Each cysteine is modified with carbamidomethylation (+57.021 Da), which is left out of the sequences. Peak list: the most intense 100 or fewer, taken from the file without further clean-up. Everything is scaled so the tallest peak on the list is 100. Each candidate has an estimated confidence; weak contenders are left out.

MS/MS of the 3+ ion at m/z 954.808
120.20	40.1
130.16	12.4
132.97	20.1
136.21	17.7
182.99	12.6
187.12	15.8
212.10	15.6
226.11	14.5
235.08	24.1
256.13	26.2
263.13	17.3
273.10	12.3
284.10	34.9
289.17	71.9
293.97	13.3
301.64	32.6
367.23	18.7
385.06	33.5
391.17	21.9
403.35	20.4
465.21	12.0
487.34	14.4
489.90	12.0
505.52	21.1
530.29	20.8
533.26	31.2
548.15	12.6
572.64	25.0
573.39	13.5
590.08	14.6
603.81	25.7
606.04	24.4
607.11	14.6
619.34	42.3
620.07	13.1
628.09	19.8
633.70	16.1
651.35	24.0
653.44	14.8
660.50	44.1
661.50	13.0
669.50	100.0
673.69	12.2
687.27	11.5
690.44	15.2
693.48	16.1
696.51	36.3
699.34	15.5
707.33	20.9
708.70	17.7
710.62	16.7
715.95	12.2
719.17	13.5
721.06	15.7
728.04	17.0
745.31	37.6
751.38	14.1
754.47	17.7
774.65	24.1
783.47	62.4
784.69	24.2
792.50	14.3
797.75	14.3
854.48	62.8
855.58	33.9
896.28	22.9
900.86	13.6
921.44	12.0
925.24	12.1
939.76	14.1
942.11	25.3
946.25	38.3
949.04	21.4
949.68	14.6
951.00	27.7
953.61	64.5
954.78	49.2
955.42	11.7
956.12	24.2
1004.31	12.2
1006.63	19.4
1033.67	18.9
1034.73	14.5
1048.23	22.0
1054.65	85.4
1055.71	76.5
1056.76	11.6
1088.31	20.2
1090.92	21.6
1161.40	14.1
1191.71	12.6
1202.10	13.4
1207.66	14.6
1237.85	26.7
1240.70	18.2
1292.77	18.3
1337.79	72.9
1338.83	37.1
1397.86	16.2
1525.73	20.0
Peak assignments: y(3) (289.17); y(5) (533.26); y(6) (696.51); y(7) (783.47); y(8) (854.48); y(10) (1054.65); y(11) (1240.70); y(12) (1337.79); y(12)++ (669.50); b(10) (1033.67); b(12) (1237.85); b(12)++ (619.34); b(13) (1397.86); b(14)++ (728.04); b(13)-H2O++ (690.44); b(14)-H2O++ (719.17); b(15)-H2O++ (754.47); b(17)-H2O++ (896.28); prec-H2O+++ (949.04); imm. F (120.20); imm. Y (136.21); y(8) isotope (855.58); b(10) isotope (1034.73); y(12) isotope (1338.83)
Leading candidate: GALPHETTLLGFCGAPWTVASYMIGGR (confidence 99%)
PTMs: only the fixed ones | Formula: C129H196N34O36S2 | Share of listed intensity explained: 37% | Bonds covered: 12 of 26 | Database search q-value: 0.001 | Protein: Uroporphyrinogen decarboxylase (hemE, A0AAX3WLZ1) | Location: 141-167 | Organism: Methylorubrum extorquens | Precursor neutral mass: 2861.402 Da

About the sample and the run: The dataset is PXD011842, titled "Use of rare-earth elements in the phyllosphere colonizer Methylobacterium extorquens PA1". The sample is from Methylorubrum extorquens PA1. Experimental condition: strain: PA1; material: bacterial cells. Digestion of the proteins employed trypsin. Instrument: Orbitrap Fusion (fragmentation by HCD). Fragment tolerance: 0.5 m/z.